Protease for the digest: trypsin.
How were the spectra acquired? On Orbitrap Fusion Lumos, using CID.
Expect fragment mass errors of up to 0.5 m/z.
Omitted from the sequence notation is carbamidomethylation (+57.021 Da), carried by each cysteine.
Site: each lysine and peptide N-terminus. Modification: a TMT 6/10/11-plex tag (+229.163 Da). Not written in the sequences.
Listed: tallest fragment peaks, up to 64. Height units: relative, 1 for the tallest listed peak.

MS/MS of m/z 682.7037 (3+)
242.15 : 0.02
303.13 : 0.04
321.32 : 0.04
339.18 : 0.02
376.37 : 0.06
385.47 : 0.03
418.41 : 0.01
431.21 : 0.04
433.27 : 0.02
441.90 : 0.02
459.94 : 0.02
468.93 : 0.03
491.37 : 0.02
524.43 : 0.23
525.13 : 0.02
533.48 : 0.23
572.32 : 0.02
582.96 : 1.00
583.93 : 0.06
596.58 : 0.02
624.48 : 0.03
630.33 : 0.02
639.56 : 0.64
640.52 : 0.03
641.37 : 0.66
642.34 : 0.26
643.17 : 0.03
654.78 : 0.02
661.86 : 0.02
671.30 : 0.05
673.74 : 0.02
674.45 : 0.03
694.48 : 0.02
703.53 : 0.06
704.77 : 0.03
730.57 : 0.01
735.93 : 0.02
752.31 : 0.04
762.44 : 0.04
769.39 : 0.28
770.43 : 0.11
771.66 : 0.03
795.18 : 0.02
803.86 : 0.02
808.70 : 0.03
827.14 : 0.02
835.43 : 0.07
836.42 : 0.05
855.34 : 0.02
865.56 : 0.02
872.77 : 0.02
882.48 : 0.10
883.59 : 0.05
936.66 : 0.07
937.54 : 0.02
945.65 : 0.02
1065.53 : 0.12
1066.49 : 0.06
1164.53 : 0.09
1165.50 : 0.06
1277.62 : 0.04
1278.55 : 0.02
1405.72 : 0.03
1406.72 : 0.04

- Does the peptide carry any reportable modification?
  No modifications to list.

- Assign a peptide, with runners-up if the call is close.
  #1 QQYWTEVLQPLQQR | 0.99

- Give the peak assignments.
  303.13,y2
321.32,y5(2+)
431.21,y3
441.90,y7(2+)
524.43,b6-H2O(2+)
533.48,b6(2+)
582.96,b7(2+)
630.33,b8-H2O(2+)
639.56,b8(2+)
641.37,y5
642.34,y5 13C
694.48,b9-H2O(2+)
703.53,b9(2+)
769.39,y6
770.43,y6 13C
835.43,b4
836.42,b4 13C
882.48,y7
883.59,y7 13C
936.66,b13(2+)
1065.53,b6
1066.49,b6 13C
1164.53,b7
1165.50,b7 13C
1277.62,b8
1278.55,b8 13C
1405.72,b9

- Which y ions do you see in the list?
  y2, y3, y5, y6 and y7.

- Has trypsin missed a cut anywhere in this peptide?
  Zero missed sites.

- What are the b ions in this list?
  b4, b6, b7, b8, b9 and b13.

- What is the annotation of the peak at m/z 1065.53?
  m/z 1065.53 is b6: the first 6 residues (QQYWTE), charge 1+.